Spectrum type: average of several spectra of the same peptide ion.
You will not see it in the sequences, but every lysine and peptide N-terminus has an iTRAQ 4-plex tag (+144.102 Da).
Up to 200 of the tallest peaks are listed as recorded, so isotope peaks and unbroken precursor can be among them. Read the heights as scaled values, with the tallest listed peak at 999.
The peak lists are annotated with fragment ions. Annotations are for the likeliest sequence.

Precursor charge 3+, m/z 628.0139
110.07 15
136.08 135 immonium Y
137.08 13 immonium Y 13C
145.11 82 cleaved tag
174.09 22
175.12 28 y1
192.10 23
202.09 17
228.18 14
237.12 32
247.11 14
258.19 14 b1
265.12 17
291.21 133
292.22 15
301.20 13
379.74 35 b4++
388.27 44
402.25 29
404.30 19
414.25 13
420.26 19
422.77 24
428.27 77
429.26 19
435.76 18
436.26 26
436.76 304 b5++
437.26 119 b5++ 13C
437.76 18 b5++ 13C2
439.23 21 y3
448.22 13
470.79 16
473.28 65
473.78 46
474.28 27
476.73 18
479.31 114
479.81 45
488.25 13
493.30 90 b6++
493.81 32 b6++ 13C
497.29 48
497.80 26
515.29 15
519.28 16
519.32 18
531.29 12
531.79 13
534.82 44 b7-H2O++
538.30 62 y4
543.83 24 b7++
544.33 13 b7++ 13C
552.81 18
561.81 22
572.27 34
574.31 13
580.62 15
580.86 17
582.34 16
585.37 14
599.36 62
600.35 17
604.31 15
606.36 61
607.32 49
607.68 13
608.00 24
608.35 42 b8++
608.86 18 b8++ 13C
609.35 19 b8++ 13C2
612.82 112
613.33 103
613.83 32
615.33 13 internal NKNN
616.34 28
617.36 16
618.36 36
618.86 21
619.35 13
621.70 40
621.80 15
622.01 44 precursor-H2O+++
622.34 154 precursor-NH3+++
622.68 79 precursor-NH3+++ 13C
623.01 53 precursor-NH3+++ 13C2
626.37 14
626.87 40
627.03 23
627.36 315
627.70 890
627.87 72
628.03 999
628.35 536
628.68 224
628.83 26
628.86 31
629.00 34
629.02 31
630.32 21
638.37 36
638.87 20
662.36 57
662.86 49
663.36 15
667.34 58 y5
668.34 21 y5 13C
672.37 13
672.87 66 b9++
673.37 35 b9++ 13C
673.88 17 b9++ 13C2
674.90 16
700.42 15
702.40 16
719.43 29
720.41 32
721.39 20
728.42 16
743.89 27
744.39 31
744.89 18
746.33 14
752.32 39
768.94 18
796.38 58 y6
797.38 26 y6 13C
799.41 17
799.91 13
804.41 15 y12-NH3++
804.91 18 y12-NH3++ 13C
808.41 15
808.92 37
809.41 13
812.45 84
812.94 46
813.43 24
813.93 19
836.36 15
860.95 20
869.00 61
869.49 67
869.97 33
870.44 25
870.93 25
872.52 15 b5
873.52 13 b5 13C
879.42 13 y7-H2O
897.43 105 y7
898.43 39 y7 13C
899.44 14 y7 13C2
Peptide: INKNNITEEVYTR, secure, 99%
Modifications: only the fixed ones
Calculated mass: 1881.0200 Da
Order not fixed by the main ion series: N2-N4, Y11-T12

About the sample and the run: Species sampled: Plasmodium falciparum. Which fragmentation method? HCD.